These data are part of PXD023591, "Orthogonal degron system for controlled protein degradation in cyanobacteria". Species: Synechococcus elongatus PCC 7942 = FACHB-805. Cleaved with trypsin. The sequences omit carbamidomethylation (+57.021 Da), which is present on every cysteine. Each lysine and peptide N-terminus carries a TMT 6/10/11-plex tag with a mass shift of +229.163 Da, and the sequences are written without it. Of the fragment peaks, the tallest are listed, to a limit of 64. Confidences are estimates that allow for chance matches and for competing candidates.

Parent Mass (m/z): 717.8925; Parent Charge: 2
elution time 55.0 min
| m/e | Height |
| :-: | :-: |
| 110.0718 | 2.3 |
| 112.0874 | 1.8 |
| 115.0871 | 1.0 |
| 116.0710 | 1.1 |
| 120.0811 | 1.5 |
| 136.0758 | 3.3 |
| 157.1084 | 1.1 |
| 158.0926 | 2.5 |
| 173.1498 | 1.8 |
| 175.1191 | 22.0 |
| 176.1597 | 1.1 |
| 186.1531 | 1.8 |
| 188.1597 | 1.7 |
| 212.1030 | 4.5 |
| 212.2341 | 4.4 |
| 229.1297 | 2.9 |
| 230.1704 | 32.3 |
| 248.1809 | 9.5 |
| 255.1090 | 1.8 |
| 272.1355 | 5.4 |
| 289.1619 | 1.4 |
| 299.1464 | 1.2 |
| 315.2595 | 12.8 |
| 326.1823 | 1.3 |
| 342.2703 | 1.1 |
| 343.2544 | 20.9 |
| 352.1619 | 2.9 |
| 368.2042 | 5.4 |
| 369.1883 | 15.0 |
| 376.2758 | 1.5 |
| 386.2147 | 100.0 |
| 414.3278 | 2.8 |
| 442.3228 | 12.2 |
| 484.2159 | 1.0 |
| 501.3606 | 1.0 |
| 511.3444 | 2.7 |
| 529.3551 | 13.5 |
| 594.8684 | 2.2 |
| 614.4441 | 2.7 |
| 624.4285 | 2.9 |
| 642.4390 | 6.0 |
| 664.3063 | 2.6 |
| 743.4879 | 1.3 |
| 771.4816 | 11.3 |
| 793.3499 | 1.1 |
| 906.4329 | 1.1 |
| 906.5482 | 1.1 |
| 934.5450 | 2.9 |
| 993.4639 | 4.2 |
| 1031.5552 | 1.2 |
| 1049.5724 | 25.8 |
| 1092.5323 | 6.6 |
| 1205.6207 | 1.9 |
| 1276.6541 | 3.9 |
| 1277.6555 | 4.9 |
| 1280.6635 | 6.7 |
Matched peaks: 386.2147 [y3] | 230.1704 [tag ion] | 1049.5724 [b7] | 175.1191 [y1] | 343.2544 [b1] | 369.1883 [y3-NH3] | 529.3551 [b3] | 315.2595 [a1] | 442.3228 [b2] | 771.4816 [b5] | 1092.5323 [y9] | 642.4390 [b4] | 272.1355 [y2-NH3] | 368.2042 [y3-H2O] | 212.1030 [int PN] | 993.4639 [y8] | 136.0758 [Imm-Y] | 934.5450 [b6] | 624.4285 [b4-H2O] | 414.3278 [a2] | 511.3444 [b3-H2O] | 614.4441 [a4] | 664.3063 [y5] | 158.0926 [y1-NH3] | 112.0874 [Imm-R-NH3] | 289.1619 [y2] | 743.4879 [a5] | 1031.5552 [b7-H2O] | 906.4329 [y7] | 793.3499 [y6] | 157.1084 [y1-H2O] | 906.5482 [a6] | 484.2159 [y4-NH3] | 501.3606 [a3]
Suggested sequence: IVSIEYDPNR (high, 99%)
PTMs: only the fixed ones
Calculated mass: 1433.7717 Da
Precursor error: -0.9 ppm
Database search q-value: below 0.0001
Observed mass: 1433.770 Da
Order taken from the database: none